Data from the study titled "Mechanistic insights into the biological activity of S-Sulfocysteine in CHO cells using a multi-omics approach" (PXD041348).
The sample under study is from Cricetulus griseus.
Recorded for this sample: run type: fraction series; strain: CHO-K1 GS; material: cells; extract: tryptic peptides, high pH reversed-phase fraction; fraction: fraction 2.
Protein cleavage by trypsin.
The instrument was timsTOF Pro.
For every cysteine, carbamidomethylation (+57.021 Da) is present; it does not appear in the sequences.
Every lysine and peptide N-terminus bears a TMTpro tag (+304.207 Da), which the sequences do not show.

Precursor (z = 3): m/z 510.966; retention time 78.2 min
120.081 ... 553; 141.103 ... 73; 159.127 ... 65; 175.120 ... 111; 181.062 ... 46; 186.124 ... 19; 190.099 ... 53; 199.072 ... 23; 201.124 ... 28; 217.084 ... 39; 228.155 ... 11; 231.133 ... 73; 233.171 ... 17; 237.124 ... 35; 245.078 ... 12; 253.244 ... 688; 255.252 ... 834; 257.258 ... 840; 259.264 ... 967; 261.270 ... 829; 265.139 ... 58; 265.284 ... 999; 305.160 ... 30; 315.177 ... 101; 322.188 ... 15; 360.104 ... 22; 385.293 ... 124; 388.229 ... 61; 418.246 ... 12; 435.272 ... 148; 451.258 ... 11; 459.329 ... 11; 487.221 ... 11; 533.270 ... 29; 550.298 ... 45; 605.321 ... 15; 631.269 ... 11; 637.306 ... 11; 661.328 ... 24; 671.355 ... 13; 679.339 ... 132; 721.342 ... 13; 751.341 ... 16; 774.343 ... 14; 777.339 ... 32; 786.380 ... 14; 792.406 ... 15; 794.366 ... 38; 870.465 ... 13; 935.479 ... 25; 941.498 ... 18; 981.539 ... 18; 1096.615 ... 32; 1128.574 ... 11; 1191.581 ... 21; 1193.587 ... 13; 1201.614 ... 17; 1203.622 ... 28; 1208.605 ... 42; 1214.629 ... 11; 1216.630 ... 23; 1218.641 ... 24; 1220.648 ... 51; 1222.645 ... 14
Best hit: KDEDLFR, probability 0.99
PTMs: only the fixed ones | Calculated monoisotopic mass: 1529.8699 Da | Share of listed intensity explained: 16% | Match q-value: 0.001 | Observed mass: 1529.876 Da
Peak labels: 175.120 is y1; 322.188 is y2; 435.272 is y3; 550.298 is y4; 679.339 is y5; 794.366 is y6; 1096.615 is b4; 305.160 is y2-NH3; 418.246 is y3-NH3; 533.270 is y4-NH3; 661.328 is y5-H2O; 777.339 is y6-NH3; 120.081 is F immonium